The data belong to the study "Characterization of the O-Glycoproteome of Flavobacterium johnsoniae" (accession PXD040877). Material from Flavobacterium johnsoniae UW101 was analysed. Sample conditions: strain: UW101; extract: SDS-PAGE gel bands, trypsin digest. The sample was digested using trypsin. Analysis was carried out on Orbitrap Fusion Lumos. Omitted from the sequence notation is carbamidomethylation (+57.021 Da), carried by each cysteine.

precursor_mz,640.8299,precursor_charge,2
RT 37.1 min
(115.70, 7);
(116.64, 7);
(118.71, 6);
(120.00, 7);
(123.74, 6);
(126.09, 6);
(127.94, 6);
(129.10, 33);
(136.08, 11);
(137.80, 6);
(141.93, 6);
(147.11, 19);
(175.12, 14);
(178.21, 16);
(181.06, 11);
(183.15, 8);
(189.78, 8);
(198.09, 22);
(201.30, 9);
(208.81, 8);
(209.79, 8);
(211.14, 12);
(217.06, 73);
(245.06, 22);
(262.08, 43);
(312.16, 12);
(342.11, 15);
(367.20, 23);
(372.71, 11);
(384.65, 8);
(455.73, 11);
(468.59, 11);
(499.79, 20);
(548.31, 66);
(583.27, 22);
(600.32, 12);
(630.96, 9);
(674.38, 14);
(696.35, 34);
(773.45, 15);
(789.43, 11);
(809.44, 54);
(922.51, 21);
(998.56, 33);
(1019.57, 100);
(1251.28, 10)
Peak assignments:
m/z 129.10: y1-H2O
m/z 136.08: Imm-Y
m/z 147.11: y1
m/z 183.15: int(PL-CO)
m/z 198.09: b2-CH4SO
m/z 211.14: int(PL)
m/z 245.06: b2-NH3
m/z 262.08: b2
m/z 342.11: b3-NH3
m/z 367.20: y3
m/z 583.27: y5
m/z 696.35: y6
m/z 809.44: y7
m/z 922.51: y8
m/z 1019.57: y9
Best hit: M(+15.99)NPLLLTDGYK
Confidence: near certain
Chemical formula: C57H93N13O18S
Monoisotopic mass: 1279.6482 Da
Explained intensity: 50%
Species: Flavobacterium johnsoniae
Neutral mass: 1279.645 Da
Stretches of unproven order: M1-N2, T7-D8, G9-Y10